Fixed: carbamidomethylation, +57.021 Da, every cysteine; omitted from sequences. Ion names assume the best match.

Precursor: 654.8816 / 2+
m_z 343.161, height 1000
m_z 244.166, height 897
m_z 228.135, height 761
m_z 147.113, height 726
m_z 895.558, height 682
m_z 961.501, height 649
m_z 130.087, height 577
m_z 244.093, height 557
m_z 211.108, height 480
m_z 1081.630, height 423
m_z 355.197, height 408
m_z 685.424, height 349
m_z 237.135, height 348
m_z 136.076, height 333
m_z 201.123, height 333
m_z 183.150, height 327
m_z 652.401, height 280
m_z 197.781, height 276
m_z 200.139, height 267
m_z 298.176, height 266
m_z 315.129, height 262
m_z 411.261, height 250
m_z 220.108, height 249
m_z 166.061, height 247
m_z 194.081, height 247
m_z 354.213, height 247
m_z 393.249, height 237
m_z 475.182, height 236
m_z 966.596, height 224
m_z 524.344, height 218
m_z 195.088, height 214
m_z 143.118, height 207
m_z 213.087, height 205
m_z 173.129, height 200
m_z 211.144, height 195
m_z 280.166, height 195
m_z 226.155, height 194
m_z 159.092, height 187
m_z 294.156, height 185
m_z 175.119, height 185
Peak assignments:
ion	m/z
y1-NH3	130.087
y1	147.113
int. LS-CO	173.129
int. PL-CO	183.150
a2	200.139
int. LS	201.123
b2-NH3	211.108
int. PL	211.144
y2-H2O	226.155
b2	228.135
int. QD	244.093
y2	244.166
int. PLS-H2O	280.166
int. PLS	298.176
int. QDA	315.129
b3	343.161
y3-H2O	354.213
y3-NH3	355.197
int. PLSL	411.261
int. PLSLL	524.344
int. PLSLLQ	652.401
y6	685.424
y8	895.558
y9	966.596
y10	1081.630
Top hit: VQDAPLSLLQPK
ID confidence: 0.99
Chemical formula: C59H101N15O18
Explained intensity: 72%
Protein: Nestin (NES, F6YXF3)
Precursor neutral mass: 1307.749 Da

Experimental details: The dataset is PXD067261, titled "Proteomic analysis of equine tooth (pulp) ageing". Species: Equus caballus. Sample conditions: material: dental pulp of cheek tooth; extract: guanidine hydrochloride extract. Cleavage enzyme: trypsin. Acquisition was done on Q Exactive HF.